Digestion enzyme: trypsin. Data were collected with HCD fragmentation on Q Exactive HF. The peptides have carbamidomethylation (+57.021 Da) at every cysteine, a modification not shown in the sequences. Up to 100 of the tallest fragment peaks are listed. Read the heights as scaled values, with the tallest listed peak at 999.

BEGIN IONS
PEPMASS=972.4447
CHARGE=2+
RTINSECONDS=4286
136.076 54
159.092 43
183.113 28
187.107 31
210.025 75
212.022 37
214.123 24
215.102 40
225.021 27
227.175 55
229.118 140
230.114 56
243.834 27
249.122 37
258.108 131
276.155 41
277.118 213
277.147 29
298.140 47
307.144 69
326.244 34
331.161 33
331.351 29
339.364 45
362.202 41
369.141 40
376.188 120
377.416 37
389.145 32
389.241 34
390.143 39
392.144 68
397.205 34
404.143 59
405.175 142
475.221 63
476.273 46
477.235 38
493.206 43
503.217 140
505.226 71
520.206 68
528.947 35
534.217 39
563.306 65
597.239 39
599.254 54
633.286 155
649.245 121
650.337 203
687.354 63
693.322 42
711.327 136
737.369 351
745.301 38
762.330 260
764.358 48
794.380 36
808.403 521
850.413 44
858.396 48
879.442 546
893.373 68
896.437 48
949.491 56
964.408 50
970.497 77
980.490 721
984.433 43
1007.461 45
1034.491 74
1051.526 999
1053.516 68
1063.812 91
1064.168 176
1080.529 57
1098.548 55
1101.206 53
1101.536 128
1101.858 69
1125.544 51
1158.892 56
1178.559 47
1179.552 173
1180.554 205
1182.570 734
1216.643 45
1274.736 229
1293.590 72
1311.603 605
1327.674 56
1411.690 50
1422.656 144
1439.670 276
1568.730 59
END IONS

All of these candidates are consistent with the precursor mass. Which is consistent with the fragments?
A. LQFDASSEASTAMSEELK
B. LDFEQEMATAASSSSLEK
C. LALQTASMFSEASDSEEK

Choose B, LDFEQEMATAASSSSLEK. Matching the b and y ions to the spectrum gives 1 for A, 22 for B and 2 for C.

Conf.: firm, 99%
Fragment matches: y11 at 1051.526 | y12 at 1182.570 | y10 at 980.490 | y13 at 1311.603 | y9 at 879.442 | y8 at 808.403 | y7 at 737.369 | y14 at 1439.670 | b6 at 762.330 | internal-FE at 277.118 | y6 at 650.337 | b5 at 633.286 | y14-NH3 at 1422.656 | internal-FEQ at 405.175 | b2 at 229.118 | y14-H2O^2+ at 711.327 | internal-EQ at 258.108 | b3 at 376.188 | y11-NH3 at 1034.491 | y13-H2O at 1293.590 | b4 at 505.226 | internal-DFE at 392.144 | internal-DFEQ at 520.206 | b7 at 893.373 | y5 at 563.306 | y15 at 1568.730 | internal-AAS at 230.114 | b8 at 964.408 | y16^2+ at 858.396 | y4 at 476.273 | y2 at 276.155 | internal-FEQE at 534.217 | a4 at 477.235 | b6-NH3 at 745.301 | internal-FE-CO at 249.122 | y3 at 389.241 | internal-TAAS at 331.161